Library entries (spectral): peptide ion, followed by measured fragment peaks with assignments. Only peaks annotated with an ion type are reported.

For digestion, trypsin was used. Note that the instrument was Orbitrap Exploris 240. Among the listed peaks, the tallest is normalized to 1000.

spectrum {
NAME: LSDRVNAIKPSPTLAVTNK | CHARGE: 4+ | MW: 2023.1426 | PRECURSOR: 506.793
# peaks
    Masse 261.156, Int. 620 y(2)
    Masse 362.204, Int. 1000 y(3)
    Masse 461.272, Int. 860 y(4)
    Masse 514.293, Int. 332 y(10)^2
    Masse 532.311, Int. 851 y(5)
    Masse 591.335, Int. 807 b(11)^2
    Masse 637.694, Int. 482 y(18)^3
    Masse 645.394, Int. 547 y(6)
    Masse 681.384, Int. 617 b(13)-H2O^2
    Masse 756.398, Int. 635 b(7)
    Masse 869.482, Int. 738 b(8)
}
Estimated confidence: 0.99

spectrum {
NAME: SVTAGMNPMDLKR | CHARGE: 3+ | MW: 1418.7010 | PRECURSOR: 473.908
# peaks
    Masse 159.113, Int. 1000 a(2)
    Masse 173.092, Int. 132 internal TA
    Masse 175.119, Int. 150 y(1)
    Masse 187.108, Int. 235 b(2)
    Masse 230.114, Int. 219 internal TAG
    Masse 270.147, Int. 60 b(3)-H2O
    Masse 303.110, Int. 63 internal GMN
    Masse 380.212, Int. 243 y(6)^2
    Masse 416.299, Int. 60 y(3)
    Masse 437.237, Int. 110 y(7)^2
    Masse 531.265, Int. 71 y(9)^2
    Masse 531.324, Int. 134 y(4)
    Masse 662.367, Int. 54 y(5)
    Masse 759.418, Int. 663 y(6)
    Masse 856.440, Int. 62 y(7)-NH3
    Masse 873.461, Int. 200 y(7)
    Masse 1061.525, Int. 159 y(9)
}
Estimated confidence: 0.99

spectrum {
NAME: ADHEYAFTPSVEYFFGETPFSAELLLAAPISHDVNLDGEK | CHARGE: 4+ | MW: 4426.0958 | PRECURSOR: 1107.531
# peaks
    Masse 167.081, Int. 144 internal PS-H2O
    Masse 185.092, Int. 127 internal PS
    Masse 293.113, Int. 107 internal EY
    Masse 333.178, Int. 219 y(3)
    Masse 334.140, Int. 109 internal FGE
    Masse 413.203, Int. 406 internal PSVE
    Masse 448.203, Int. 103 y(4)
    Masse 453.173, Int. 179 b(4)
    Masse 532.239, Int. 173 internal PFSAE
    Masse 576.265, Int. 110 internal PSVEY
    Masse 600.768, Int. 225 b(11)-H2O^2
    Masse 616.234, Int. 225 b(5)
    Masse 645.327, Int. 187 internal PFSAEL
    Masse 662.330, Int. 119 y(12)^2
    Masse 674.297, Int. 281 b(12)^2
    Masse 675.331, Int. 104 y(6)
    Masse 687.272, Int. 327 b(6)
    Masse 755.829, Int. 120 b(13)^2
    Masse 774.403, Int. 103 y(7)
    Masse 834.342, Int. 485 b(7)
    Masse 917.376, Int. 419 b(8)-H2O
    Masse 935.389, Int. 896 b(8)
    Masse 1026.493, Int. 125 y(9)
    Masse 1101.469, Int. 117 b(10)-H2O
    Masse 1113.521, Int. 165 y(10)
    Masse 1168.612, Int. 458 y(22)^2
    Masse 1219.137, Int. 190 y(23)^2
    Masse 1312.169, Int. 347 y(25)^2
    Masse 1323.654, Int. 1000 y(12)
    Masse 1347.584, Int. 447 b(12)
    Masse 1385.709, Int. 214 y(26)^2
    Masse 1394.693, Int. 564 y(13)
    Masse 1465.729, Int. 523 y(14)
    Masse 1578.815, Int. 355 y(15)
    Masse 1691.892, Int. 179 y(16)
}
Estimated confidence: 0.99

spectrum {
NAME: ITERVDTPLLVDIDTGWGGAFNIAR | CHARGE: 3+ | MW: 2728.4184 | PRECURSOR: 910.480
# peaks
    Masse 159.092, Int. 327 imm W
    Masse 175.119, Int. 261 y(1)
    Masse 183.149, Int. 101 internal PL-CO
    Masse 185.129, Int. 81 internal IA
    Masse 201.124, Int. 188 internal DI-CO
    Masse 211.144, Int. 90 internal PL
    Masse 227.176, Int. 86 internal LL
    Masse 229.118, Int. 151 internal DI
    Masse 246.156, Int. 170 y(2)
    Masse 328.187, Int. 83 internal LVD
    Masse 456.743, Int. 176 b(8)^2
    Masse 473.281, Int. 96 y(4)
    Masse 487.748, Int. 84 y(9)-NH3^2
    Masse 513.285, Int. 254 b(9)^2
    Masse 538.325, Int. 93 internal PLLVD
    Masse 569.827, Int. 253 b(10)^2
    Masse 620.352, Int. 159 y(5)
    Masse 714.380, Int. 174 b(6)
    Masse 748.411, Int. 352 y(7)
    Masse 805.431, Int. 1000 y(8)
    Masse 815.428, Int. 260 b(7)
    Masse 991.510, Int. 407 y(9)
    Masse 1025.564, Int. 591 b(9)
    Masse 1048.532, Int. 510 y(10)
    Masse 1138.650, Int. 438 b(10)
    Masse 1149.581, Int. 392 y(11)
    Masse 1237.715, Int. 247 b(11)
    Masse 1264.604, Int. 458 y(12)
    Masse 1352.741, Int. 378 b(12)
    Masse 1492.732, Int. 201 y(14)
}
Estimated confidence: 0.99